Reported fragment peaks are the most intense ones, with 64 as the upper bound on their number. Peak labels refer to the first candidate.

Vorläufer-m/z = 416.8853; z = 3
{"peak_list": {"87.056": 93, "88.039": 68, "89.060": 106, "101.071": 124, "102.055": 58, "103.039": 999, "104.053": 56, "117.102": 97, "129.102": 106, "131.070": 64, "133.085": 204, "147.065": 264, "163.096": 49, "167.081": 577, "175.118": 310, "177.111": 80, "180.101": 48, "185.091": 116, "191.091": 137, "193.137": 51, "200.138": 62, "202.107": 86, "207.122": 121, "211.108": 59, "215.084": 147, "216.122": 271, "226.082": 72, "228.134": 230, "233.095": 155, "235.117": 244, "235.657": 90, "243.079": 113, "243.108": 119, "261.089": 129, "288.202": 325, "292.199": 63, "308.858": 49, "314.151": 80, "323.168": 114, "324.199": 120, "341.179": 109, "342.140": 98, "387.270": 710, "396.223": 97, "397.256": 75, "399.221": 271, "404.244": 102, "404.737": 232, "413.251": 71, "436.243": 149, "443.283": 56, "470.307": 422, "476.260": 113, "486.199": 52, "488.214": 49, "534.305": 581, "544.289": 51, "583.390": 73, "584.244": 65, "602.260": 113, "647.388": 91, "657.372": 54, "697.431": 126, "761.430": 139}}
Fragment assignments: y1 +R at 175.118 | y2 +L at 288.202 | y3 +V at 387.270 | y4 +M(ox) at 534.305 | y5 +L at 647.388 | y5++ at 324.199 | y6 +N at 761.430 | b2 +EM at 261.089 | b4 +VQ at 488.214 | b5 +N at 602.260 | y4-CH4SO at 470.307 | y5-CH4SO at 583.390 | y5-CH4SO++ at 292.199 | y6-CH4SO at 697.431 | b2-H2O at 243.079 | b5-H2O at 584.244 | a1 at 102.055 | a2 at 233.095 | N immonium at 87.056 | Q immonium at 101.071 | M immonium at 104.053
Candidates:
#1 EMVQNLM(ox)VLR (confident)
Mods: oxidation on M7
Elemental formula: C52H93N15O16S2
Precursor mass error: -2.0 ppm
Explained intensity: 39%
From protein: Glucose-6-phosphate 1-dehydrogenase (G6PD, P11413)
Residues: 206-215
Species: Homo sapiens
Observed mass: 1247.634 Da
Order taken from the database: E1-M2, V3-Q4

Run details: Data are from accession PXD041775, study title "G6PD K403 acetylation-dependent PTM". Species sampled: Homo sapiens. Anti-Flag immunoprecipitation of G6PD, SDS-PAGE band excision, DTT/iodoacetamide, in-gel trypsin digestion, C18 desalting; nano reversed-phase LC (Reprosil, 60 min gradient), Q Exactive Plus positive mode, top-10 HCD. The sample: strain: HEK293T; material: immunoprecipitated Flag-tagged G6PD (gel band); extract: anti-Flag immunoprecipitation, in-gel tryptic digest. Protein cleavage by trypsin. The method of fragmentation was HCD.